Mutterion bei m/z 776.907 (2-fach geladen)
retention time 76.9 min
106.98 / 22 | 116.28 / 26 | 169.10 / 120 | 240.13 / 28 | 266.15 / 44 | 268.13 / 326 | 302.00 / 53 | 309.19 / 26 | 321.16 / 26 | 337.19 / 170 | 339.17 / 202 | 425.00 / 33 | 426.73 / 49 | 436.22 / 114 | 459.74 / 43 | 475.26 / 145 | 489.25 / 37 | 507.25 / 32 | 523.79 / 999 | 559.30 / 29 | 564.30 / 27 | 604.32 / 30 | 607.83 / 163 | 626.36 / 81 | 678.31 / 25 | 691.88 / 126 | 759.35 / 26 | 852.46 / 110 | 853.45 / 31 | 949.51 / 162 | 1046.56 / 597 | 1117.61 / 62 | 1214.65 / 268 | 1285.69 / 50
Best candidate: [+27.9949]-AAPAPAPPPEPERPK
Confidence: 80%
Observed mass: 1551.799 Da
Annotation:
ion	m/z
int. AP	169.10
a3	240.13
int. PAP	266.15
b3	268.13
int. APAP	337.19
b4	339.17
y7 2+	426.73
b5	436.22
y8 2+	475.26
b6-H2O	489.25
b6	507.25
y9 2+	523.79
y10 2+	559.30
y11 2+	607.83
y5	626.36
y13 2+	691.88
y7	852.46
y8	949.51
y9	1046.56
y10	1117.61
y11	1214.65
y12	1285.69

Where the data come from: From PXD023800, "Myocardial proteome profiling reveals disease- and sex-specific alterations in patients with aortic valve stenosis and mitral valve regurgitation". Taxon: Homo sapiens. Conditions of this sample: run type: pooled QC; method: Q Exactive HF-X, label-free data-dependent acquisition, unfractionated. Digestion: trypsin. Fragmentation: HCD.